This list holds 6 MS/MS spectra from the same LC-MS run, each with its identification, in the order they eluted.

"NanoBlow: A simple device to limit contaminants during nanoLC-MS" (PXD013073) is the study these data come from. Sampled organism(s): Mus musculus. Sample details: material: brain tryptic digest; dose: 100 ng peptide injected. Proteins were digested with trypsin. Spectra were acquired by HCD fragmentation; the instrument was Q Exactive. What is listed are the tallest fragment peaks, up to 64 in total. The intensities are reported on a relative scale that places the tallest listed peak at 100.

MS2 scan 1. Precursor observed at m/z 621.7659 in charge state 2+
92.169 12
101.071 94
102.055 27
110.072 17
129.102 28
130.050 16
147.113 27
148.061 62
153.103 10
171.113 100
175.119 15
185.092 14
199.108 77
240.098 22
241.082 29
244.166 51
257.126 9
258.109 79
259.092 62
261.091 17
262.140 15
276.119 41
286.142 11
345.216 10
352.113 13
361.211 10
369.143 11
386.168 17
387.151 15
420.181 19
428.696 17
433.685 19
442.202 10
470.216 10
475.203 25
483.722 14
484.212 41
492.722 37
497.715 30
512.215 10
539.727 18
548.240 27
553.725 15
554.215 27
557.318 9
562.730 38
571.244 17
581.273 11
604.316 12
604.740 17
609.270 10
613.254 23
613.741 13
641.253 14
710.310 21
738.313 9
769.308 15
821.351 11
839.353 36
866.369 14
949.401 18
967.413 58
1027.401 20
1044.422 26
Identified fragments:
- y1+ +E, 148.061
- y2+ +Q, 276.119
- y9+, 1044.422
- y10++ +P, 571.244
- b2+ +TP, 199.108
- b3+ +S, 286.142
- b6+ +ASH, 581.273
- b7+ +E, 710.310
- b8+ +E, 839.353
- b8++, 420.181
- b9+ +Q, 967.413
- b9++, 484.212
- b10++ +Q, 548.240
- y1-H2O+, 130.050
- y2-H2O+, 258.109
- y2-NH3+, 259.092
- y3-H2O+, 386.168
- y3-NH3+, 387.151
- y9-NH3+, 1027.401
- y10-NH3++, 562.730
- b8-H2O+, 821.351
- b9-H2O+, 949.401
- b9-H2O++, 475.203
- b10-NH3++, 539.727
- a2+, 171.113
- precursor-NH3++, 613.254
- int PS, 185.092
- int QQ, 257.126
- Q immonium, 101.071
- E immonium, 102.055
- H immonium, 110.072
Peptide call: TPSASHEEQQE
Certainty: very strong, 99%
Theoretical neutral mass: 1241.5160 Da
Bonds covered: 8 of 10

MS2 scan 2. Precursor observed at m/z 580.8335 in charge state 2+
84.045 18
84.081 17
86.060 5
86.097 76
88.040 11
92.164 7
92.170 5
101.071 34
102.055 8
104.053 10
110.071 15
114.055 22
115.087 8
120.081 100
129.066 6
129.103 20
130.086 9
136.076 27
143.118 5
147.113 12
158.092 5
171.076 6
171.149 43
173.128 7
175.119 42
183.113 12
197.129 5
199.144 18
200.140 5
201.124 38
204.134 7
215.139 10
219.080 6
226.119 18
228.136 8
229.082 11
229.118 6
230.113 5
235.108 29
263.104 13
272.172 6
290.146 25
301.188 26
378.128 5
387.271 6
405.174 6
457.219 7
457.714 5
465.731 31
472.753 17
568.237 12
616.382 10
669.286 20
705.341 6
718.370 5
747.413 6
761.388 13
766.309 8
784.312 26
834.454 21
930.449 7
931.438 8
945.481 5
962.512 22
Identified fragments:
- y1+ +R, 175.119
- y3+ +LV, 387.271
- y5+ +TQ, 616.382
- y6+ +M, 747.413
- y7+ +S, 834.454
- y8+ +Q, 962.512
- b2+ +VV, 199.144
- y1-NH3+, 158.092
- y8-NH3+, 945.481
- y8-H2O++, 472.753
- a2+, 171.149
- Q-NH3 immonium, 84.045
- L/I immonium, 86.097
- Q immonium, 101.071
- M immonium, 104.053
Peptide call: VVQSMTQLVR
Certainty: very strong, 99%
Theoretical neutral mass: 1159.6383 Da
Bonds covered: 6 of 9

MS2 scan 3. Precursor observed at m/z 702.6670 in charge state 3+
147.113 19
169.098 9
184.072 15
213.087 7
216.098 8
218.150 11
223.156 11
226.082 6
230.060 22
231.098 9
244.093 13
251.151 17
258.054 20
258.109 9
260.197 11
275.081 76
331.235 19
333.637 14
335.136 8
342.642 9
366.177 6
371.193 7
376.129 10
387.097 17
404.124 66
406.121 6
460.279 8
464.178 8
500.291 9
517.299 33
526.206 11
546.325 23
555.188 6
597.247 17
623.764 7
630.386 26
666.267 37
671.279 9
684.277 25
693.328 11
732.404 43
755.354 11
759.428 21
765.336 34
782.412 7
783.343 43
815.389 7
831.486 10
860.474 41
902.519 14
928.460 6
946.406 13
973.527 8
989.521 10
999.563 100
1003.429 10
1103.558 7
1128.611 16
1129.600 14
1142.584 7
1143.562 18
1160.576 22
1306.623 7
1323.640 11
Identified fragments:
- y1+ +K, 147.113
- y2+ +L, 260.197
- y3+ +A, 331.235
- y4+ +E, 460.279
- y5+ +G, 517.299
- y6+ +I, 630.386
- y7+ +E, 759.428
- y8+ +T, 860.474
- y9+ +E, 989.521
- y10+ +N, 1103.558
- y11+ +G, 1160.576
- y12+ +Y, 1323.640
- b2+ +HI, 251.151
- b3+ +D, 366.177
- b4+ +C[Carbamidomethyl], 526.206
- b5+ +A, 597.247
- b6+ +S, 684.277
- b6++, 342.642
- b7+ +V, 783.343
- b8+ +Y, 946.406
- b9+ +G, 1003.429
- b11++ +NE, 623.764
- y11-H2O+, 1142.584
- y11-NH3+, 1143.562
- y12-NH3+, 1306.623
- b6-H2O+, 666.267
- b6-H2O++, 333.637
- b7-H2O+, 765.336
- a2+, 223.156
- a7+, 755.354
- int ET-H2O, 213.087
- int NE-CO, 216.098
- int NE-H2O, 226.082
- int ET, 231.098
- int NE, 244.093
- int GEA, 258.109
- int YGN, 335.136
- int IGEA, 371.193
- int YGNE, 464.178
Peptide call: HIDC[Carbamidomethyl]ASVYGNETEIGEALK
Certainty: very strong, 99%
Theoretical neutral mass: 2104.9735 Da
Bonds covered: 17 of 18
Likely interfering peptide: C[Carbamidomethyl]NEPAVWSQLAK, 2+, precursor 701.84. Ions: y2+ 218.150, b2+ 275.081, b3+ 404.124, y5+ 546.325, b6+ 671.279, y6+ 732.404, y9+ 999.563, y10+ 1128.611

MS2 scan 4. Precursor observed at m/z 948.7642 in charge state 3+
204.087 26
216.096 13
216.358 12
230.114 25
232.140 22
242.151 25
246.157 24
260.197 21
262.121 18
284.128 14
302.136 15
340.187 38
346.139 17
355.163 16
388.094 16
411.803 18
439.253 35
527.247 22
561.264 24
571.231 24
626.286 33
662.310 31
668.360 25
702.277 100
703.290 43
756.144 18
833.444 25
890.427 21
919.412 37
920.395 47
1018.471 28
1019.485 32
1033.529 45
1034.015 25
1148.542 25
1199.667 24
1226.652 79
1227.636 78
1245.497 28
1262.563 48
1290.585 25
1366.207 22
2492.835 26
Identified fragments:
- y2+ +GR, 232.140
- y5+ +EAE, 561.264
- y6+ +T, 662.310
- y8+ +EQ, 919.412
- y9+ +V, 1018.471
- y11+ +DE, 1262.563
- b2+ +LQ, 242.151
Peptide call: LQSDSSSSTQVFESVDEVEQTEAEGR
Certainty: strong, 90%
Theoretical neutral mass: 2843.2581 Da
Bonds covered: 7 of 25

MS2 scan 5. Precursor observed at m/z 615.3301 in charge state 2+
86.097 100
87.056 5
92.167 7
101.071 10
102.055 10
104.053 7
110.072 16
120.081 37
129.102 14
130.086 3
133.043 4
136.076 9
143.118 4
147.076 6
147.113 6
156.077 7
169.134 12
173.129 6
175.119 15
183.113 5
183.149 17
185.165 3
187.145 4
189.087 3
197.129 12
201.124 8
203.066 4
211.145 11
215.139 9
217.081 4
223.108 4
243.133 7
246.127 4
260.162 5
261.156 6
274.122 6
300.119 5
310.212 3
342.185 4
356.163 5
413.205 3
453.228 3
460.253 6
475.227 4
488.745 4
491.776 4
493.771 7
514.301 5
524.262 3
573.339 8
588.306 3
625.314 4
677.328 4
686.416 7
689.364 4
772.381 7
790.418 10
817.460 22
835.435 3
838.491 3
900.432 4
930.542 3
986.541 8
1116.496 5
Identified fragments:
- y1+ +R, 175.119
- y3+ +RE, 460.253
- y4+ +L, 573.339
- y5+ +L, 686.416
- y6+ +M, 817.460
- y7+ +I, 930.542
- y8++ +P, 514.301
- b2+ +SD, 203.066
- b3+ +P, 300.119
- b4+ +I, 413.205
- int PIM, 342.185
- L/I immonium, 86.097
- E immonium, 102.055
- M immonium, 104.053
Peptide call: SDPIMLLRER
Certainty: strong, 90%
Theoretical neutral mass: 1228.6598 Da
Bonds covered: 7 of 9

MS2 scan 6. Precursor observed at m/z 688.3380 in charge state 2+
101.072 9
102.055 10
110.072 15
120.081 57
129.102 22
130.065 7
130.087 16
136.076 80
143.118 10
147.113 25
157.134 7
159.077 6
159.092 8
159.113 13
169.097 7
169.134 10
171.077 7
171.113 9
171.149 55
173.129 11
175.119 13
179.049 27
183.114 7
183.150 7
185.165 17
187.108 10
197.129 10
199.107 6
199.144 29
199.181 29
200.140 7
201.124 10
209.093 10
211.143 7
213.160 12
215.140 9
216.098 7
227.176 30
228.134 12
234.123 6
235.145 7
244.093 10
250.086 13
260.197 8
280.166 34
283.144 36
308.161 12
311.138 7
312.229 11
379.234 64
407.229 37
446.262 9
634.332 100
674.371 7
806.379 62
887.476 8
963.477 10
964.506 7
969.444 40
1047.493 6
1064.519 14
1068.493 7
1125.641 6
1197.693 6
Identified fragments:
- y1+ +R, 175.119
- y5+, 634.332
- y7+ +GD, 806.379
- y8+ +Y, 969.444
- b2+ +[Gln->pyro-Glu]-QP, 209.093
- b3+ +V, 308.161
- b4+ +V, 407.229
- a3+, 280.166
- a4+, 379.234
- Q immonium, 101.072
- F immonium, 120.081
- Y immonium, 136.076
Peptide call: [Gln->pyro-Glu]-QPVVYGDPFQSR
Certainty: very strong, 99%
Theoretical neutral mass: 1374.6568 Da
Bonds covered: 6 of 11